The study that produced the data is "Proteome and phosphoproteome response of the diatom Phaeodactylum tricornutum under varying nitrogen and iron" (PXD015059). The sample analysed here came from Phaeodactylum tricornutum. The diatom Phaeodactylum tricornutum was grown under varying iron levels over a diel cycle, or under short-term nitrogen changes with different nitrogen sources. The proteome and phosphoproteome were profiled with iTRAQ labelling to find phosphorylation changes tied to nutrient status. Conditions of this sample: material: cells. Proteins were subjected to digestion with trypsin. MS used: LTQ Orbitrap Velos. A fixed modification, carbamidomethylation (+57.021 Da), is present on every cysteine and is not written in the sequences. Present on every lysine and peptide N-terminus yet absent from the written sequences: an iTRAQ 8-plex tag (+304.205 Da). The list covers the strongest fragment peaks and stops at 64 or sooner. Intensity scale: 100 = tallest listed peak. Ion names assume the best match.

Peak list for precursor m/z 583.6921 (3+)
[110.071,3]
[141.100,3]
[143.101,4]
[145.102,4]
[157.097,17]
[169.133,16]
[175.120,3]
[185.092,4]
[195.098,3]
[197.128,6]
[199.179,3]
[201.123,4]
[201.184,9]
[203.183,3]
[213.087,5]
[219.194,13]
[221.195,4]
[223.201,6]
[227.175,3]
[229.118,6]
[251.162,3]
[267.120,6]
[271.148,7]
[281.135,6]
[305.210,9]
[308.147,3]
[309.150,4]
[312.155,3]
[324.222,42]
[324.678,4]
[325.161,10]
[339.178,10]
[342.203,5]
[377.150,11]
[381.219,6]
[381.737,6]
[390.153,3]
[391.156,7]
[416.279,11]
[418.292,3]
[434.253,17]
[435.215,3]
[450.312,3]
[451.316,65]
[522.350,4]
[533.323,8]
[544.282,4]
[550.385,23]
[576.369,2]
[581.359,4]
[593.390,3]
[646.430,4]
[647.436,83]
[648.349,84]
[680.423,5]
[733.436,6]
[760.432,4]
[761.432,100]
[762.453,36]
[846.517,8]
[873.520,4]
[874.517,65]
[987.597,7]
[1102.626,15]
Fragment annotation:
ion	m/z
y1	451.316
y2	550.385
y3	647.436
y3(2+)	324.222
y4(2+)	381.737
b1	434.253
b2	533.323
b3	648.349
b4	761.432
b5	874.517
b6	987.597
b7	1102.626
a4	733.436
a5	846.517
int(PV-28)	169.133
int(DP-28)	185.092
int(PV)	197.128
int(LL-28)	199.179
int(DL-28)	201.123
int(DP)	213.087
int(LL)	227.175
int(DL)	229.118
int(DPV)	312.155
int(DLL)	342.203
cleaved tag	305.210
Possible peptides: {"EVDLLIDPVK": "99%"}
PTMs: only the fixed ones
Molecular formula: C66[13C]14H137N17[15N]2O23
Precursor error: -0.0 ppm
Matched intensity: 71%
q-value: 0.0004
From protein: Aminopeptidase (PHATRDRAFT_29758, B7G824)
Protein positions: 299-308
Species: Phaeodactylum tricornutum
Measured neutral mass: 1748.054 Da